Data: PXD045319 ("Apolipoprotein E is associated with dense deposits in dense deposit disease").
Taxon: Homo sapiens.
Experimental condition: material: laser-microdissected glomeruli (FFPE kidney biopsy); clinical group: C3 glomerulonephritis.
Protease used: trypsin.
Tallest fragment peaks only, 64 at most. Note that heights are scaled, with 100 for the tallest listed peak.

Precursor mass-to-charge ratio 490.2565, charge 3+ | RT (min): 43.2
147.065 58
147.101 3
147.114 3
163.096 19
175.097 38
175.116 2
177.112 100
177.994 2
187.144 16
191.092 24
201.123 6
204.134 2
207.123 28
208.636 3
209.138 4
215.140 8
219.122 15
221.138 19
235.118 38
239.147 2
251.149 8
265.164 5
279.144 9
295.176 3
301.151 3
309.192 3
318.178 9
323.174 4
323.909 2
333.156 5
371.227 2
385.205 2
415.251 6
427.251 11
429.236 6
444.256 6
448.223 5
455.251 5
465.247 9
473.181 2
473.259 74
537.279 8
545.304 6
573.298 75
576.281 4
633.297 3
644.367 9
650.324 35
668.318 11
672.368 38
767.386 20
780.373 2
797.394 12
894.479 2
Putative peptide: SRSIEVFGQFNGK
Certainty: almost certain
Formula: C65H101N19O20 | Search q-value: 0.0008 | Protein's organism: Homo sapiens | Order taken from the database: S1-I4, G8-Q9
Annotation: 573.298 [b5]; 672.368 [b6]; 650.324 [y6]; 797.394 [y7]; 318.178 [y3]; 465.247 [y4]; 545.304 [a5]; 429.236 [SIEV internal]; 444.256 [b4]; 333.156 [FGQ internal]; 448.223 [y4-NH3]; 576.281 [y5-NH3]; 147.114 [y1]; 301.151 [y3-NH3]; 633.297 [y6-NH3]; 780.373 [y7-NH3]; 204.134 [y2]